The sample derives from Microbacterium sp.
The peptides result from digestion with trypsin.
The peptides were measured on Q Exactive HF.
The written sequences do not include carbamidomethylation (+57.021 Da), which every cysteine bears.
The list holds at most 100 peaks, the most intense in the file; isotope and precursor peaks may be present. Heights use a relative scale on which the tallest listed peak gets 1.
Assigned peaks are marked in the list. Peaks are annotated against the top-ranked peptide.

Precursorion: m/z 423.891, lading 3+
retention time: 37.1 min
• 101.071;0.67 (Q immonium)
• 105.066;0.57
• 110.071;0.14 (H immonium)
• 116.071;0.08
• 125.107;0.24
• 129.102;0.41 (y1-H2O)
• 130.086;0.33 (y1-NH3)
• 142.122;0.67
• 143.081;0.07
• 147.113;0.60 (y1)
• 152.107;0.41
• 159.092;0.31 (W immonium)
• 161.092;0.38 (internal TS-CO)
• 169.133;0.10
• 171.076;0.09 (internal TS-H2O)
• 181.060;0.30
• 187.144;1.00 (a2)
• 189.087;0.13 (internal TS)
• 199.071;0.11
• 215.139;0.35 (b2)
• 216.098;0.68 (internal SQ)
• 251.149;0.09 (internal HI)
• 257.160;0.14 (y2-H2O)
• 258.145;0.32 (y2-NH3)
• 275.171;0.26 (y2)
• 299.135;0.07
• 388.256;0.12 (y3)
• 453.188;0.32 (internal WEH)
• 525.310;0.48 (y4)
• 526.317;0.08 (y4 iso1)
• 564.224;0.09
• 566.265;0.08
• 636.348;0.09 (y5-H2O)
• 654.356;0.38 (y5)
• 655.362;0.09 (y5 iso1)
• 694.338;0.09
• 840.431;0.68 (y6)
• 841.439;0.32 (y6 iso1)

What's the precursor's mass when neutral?
It is 1268.651 Da, since (m/z − 1.00728) × 3 gives that value.

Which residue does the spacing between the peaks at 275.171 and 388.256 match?
The peaks are 113.085 apart, matching leucine or isoleucine (L/I) with residue mass 113.084.

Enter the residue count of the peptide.
10 amino acid residues.

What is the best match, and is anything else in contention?
LTSQWEHIQK
Confidence: confident, 99%
Also possible: -

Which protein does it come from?
Ribonuclease E (MLI01_09690, A0A4Y4B779, Microbacterium maritypicum), residues 475 to 484; number of other genes with the same peptide: 3.

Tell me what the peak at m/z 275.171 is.
m/z 275.171 corresponds to y2, i.e. the last 2 residues (QK), charge 1+.

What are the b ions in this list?
b2.

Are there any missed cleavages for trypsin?
It has none.